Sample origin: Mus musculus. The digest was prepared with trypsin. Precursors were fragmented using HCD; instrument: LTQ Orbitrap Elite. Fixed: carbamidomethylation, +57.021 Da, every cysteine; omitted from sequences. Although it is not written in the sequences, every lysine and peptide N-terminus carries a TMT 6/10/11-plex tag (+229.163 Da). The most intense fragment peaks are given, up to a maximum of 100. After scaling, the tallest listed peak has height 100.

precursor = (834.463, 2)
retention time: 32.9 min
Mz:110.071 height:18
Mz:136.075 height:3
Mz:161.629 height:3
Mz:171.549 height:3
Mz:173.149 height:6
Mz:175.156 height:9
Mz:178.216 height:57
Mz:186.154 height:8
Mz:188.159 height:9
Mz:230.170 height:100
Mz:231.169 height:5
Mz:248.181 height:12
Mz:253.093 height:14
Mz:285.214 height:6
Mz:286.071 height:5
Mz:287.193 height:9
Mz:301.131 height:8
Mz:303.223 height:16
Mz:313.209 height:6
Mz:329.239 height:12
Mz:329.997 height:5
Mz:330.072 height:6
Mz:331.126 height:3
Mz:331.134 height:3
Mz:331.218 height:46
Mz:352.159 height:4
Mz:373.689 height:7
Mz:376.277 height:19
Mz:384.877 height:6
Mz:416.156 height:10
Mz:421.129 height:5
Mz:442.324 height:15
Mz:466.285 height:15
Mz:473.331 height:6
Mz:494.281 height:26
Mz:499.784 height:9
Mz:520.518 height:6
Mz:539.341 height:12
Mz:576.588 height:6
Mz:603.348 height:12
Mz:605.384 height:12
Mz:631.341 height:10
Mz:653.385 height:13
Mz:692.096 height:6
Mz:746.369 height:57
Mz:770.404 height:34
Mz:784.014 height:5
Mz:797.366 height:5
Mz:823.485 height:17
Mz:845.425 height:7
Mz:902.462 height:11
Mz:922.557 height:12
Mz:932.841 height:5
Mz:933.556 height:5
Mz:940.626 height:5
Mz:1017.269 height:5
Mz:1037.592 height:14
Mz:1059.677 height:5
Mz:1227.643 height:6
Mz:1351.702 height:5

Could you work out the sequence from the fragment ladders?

Taking the precursor at m/z 834.463 with its charge of 2+, we get a neutral mass of 1666.911 Da.

The y series is read from the C-terminus and starts from water plus a proton (19.018):
y1 376.277: +357.259 = K(+229.16)
y2 539.341: +163.064 = Y
y3 653.385: +114.044 = N
y5 823.485: +170.100 = tentatively A + V, or G + L/I, order unknown
y6 922.557: +99.072 = V
y7 1037.592: +115.035 = D
From the final y ion to the full peptide (MH+): 630.33 = a gap, not read here

From a start of one proton (1.007), the b ions read from the N-terminal end:
b1 331.218: +330.211 = T with the terminal +229.16
b2 494.281: +163.063 = Y
b3 631.341: +137.060 = H
b4 746.369: +115.028 = D
b(n) 902.462: +156.093 = tentatively R, or G + V, order unknown

Between the cleavages of b 902.462 and y 823.485, by the precursor mass: 57.02 = G
Between the cleavages of b 902.462 and y 653.385, by the precursor mass: 113.08 = L/I

matched_peptide = TYHDVGLNYK; calculated_mass = 1666.908 Da. Telling L from I takes more than these masses.

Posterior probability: 99%
Annotation: y1 376.277, y2 539.341, y3 653.385, y5 823.485, y6 922.557, y7 1037.592, b1 331.218, b2 494.281, b3 631.341, b4 746.369, b6 902.462, a1 303.223, a2 466.285, a3 603.348, internal HDV 352.159, internal YHD 416.156, H immonium 110.071, Y immonium 136.075, whole tag 230.170